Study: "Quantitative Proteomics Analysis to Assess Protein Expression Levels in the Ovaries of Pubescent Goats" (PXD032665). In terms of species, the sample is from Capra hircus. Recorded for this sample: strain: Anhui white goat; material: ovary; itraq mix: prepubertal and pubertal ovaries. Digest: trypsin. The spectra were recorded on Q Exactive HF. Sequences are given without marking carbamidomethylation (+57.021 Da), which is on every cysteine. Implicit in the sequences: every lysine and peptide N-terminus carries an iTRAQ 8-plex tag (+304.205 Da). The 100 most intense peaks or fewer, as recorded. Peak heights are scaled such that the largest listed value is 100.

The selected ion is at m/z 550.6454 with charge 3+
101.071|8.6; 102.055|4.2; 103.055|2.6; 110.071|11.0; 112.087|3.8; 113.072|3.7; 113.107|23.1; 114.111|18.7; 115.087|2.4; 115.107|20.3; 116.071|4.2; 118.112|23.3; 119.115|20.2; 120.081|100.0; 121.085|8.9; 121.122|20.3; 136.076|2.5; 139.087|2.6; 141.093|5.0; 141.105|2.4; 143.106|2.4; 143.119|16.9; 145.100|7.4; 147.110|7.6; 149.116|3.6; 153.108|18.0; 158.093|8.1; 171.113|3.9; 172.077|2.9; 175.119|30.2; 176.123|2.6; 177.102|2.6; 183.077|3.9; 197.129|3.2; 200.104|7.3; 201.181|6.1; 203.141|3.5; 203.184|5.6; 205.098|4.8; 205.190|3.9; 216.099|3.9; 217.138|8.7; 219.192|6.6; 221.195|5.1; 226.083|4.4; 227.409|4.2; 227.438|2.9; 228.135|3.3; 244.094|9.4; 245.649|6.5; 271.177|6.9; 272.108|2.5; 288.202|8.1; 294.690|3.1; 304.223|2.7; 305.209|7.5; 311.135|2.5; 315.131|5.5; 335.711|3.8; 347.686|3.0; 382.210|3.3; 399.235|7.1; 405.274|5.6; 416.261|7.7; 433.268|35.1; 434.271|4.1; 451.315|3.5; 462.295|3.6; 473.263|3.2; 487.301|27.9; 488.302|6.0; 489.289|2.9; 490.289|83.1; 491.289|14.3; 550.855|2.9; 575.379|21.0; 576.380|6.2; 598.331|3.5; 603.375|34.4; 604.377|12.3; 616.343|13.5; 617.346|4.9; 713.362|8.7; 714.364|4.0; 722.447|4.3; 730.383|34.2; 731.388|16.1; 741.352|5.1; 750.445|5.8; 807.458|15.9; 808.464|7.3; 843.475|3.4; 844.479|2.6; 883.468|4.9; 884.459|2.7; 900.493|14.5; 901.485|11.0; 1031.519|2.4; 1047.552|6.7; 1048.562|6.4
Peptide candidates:
1. QGLFGLNEAQLR (0.99)
Mods: only the fixed ones
Calculated mass: 1648.9204 Da
Precursor mass error: -3.6 ppm
Intensity explained: 69%
Backbone bonds with an ion: 11 of 11
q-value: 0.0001
Marked peaks: 490.289 = b2; 433.268 = b1; 603.375 = b3; 730.383 = y6; 175.119 = y1; 487.301 = y4; 118.112 = reporter ion; 113.107 = reporter ion; 575.379 = a3; 115.107 = reporter ion; 121.122 = reporter ion; 119.115 = reporter ion; 114.111 = reporter ion; 143.119 = GL-28 internal; 731.388 = y6 13C; 807.458 = b5; 900.493 = y8; 491.289 = b2 13C; 616.343 = y5; 604.377 = b3 13C; 244.094 = NE internal; 713.362 = y6-17; 101.071 = Q immonium; 158.093 = y1-17; 288.202 = y2; 416.261 = y3; 808.464 = b5 13C; 200.104 = AQ internal; 399.235 = y3-17; 271.177 = y2-17; 1047.552 = y9; 1048.562 = y9 13C; 576.380 = a3 13C; 488.302 = y4 13C; 750.445 = b4; 405.274 = a1; 315.131 = NEA internal; 617.346 = y5 13C; 883.468 = y8-17; 205.098 = FG internal; 226.083 = NE-18 internal; 722.447 = a4; 102.055 = E immonium; 434.271 = b1 13C; 714.364 = y6-17 13C; 216.099 = NE-28 internal; 171.113 = GL internal; 112.087 = R-17 immonium; 462.295 = a2; 598.331 = y5-18; 843.475 = y7; 228.135 = LN internal; 473.263 = b2-17; 844.479 = y7 13C; 177.102 = FG-28 internal; 176.123 = y1 13C